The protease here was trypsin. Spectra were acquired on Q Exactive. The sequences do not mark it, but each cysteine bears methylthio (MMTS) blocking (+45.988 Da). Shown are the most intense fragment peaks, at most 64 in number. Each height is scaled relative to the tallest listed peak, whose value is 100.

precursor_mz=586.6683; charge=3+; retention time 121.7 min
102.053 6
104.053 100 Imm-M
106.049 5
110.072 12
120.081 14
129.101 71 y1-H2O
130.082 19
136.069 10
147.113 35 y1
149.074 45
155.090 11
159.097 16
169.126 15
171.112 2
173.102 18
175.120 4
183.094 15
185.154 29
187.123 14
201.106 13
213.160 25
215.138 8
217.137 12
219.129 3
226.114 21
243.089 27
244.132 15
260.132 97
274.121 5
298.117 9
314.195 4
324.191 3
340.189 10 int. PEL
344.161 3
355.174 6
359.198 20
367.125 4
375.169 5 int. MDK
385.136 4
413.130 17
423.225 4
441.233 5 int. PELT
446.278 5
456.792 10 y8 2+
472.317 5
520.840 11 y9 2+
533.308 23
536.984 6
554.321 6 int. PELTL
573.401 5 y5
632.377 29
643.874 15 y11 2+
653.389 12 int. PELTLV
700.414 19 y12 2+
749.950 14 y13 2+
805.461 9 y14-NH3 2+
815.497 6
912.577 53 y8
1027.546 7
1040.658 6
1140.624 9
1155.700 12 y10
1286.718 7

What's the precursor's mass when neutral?
1756.983 Da, from (m/z − 1.00728) × 3.

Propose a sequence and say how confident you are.
MQVLMDKPELTLVLK
Probability: 0.99
Runners-up: nothing close

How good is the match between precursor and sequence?
Theory gives m/z 586.6683; the error is then 0.0 ppm.

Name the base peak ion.
The ion at m/z 104.053 is Imm-M, corresponding to the immonium ion of methionine.